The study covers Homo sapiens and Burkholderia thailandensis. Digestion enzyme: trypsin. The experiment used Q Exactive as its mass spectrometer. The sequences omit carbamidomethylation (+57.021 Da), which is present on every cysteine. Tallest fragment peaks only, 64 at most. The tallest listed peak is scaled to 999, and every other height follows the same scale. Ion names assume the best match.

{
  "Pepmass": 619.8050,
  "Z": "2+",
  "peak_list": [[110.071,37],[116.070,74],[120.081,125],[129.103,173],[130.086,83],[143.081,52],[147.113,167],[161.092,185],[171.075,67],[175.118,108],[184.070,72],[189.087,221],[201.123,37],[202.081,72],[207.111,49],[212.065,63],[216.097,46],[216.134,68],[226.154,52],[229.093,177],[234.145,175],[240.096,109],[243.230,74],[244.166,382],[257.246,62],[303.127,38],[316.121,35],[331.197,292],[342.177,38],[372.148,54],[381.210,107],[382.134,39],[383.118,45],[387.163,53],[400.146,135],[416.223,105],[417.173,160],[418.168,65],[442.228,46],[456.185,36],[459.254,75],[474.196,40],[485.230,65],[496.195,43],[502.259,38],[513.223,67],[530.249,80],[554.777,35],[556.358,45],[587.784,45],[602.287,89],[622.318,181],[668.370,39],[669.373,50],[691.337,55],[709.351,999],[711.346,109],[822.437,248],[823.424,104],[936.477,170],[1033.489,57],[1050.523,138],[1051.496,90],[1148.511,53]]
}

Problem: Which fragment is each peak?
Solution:
  147.113 y1+
  244.166 y2+
  331.197 y3+
  459.254 y4+
  622.318 y5+
  709.351 y6+
  822.437 y7+
  936.477 y8+
  1050.523 y9+
  189.087 b2+
  303.127 b3+
  417.173 b4+
  530.249 b5+
  129.103 y1-H2O+
  130.086 y1-NH3+
  226.154 y2-H2O+
  442.228 y4-NH3+
  691.337 y6-H2O+
  1033.489 y9-NH3+
  171.075 b2-H2O+
  400.146 b4-NH3+
  513.223 b5-NH3+
  161.092 a2+
  502.259 a5+
  184.070 int SN-H2O
  201.123 int IS
  202.081 int SN
  216.097 int QS
  229.093 int NN
  342.177 int NNI

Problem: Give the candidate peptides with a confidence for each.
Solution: {"TSNNISYQSPK": "99%"}

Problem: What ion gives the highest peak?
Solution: m/z 709.351, ion y6+, the last 6 residues (SYQSPK), charge 1+.

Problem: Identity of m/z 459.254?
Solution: Ion y4+ is the peak at m/z 459.254: the last 4 residues (QSPK), charge 1+.

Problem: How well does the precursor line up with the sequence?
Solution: The calculated m/z comes out at 619.8042, for an error of +1.3 ppm.